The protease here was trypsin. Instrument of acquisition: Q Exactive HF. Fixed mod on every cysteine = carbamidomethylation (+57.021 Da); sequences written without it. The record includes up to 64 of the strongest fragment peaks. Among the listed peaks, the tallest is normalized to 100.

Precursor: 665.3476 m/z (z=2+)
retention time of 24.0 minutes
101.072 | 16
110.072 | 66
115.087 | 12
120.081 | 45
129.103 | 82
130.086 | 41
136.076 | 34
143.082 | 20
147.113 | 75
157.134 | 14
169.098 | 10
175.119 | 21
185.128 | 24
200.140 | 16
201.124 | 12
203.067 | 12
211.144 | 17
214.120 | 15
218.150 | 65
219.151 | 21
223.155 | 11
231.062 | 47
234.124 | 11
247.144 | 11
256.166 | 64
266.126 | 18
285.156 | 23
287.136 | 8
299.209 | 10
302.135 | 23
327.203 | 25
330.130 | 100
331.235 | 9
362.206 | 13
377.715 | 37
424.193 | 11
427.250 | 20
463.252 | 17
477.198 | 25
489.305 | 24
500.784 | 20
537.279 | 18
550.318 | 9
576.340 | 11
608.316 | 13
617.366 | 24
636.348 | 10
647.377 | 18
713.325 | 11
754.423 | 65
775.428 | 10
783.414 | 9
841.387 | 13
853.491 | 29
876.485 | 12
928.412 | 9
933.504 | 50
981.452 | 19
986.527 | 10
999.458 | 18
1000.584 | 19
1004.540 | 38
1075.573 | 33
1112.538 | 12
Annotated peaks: 330.130 [b3]; 129.103 [y1-18]; 147.113 [y1]; 110.072 [imm. H]; 218.150 [y2]; 754.423 [y7]; 256.166 [internal-AIA]; 231.062 [b2]; 120.081 [imm. F]; 130.086 [y1-17]; 377.715 [y7^2]; 853.491 [y8]; 477.198 [b4]; 617.366 [y6]; 489.305 [y5]; 185.128 [internal-AI]; 302.135 [a3]; 219.151 [internal-VF-28]; 427.250 [y8^2]; 500.784 [y9^2]; 981.452 [b9-18]; 266.126 [internal-HQ]; 999.458 [b9]; 200.140 [y2-18]; 101.072 [imm. Q]; 157.134 [internal-AI-28]; 841.387 [b7]; 1112.538 [b10]; 201.124 [y2-17]; 203.067 [a2]; 247.144 [internal-VF]; 424.193 [internal-HQSA]; 713.325 [b6]; 331.235 [y3]; 550.318 [y10^2]; 928.412 [b8]; 287.136 [internal-QSA]
Proposed sequence: DDVFVHQSAIAK (99%)
Modifications: none | Chemical formula: C59H92N16O19 | Calculated mass: 1328.6725 Da | Intensity explained: 70% | Observed mass: 1328.681 Da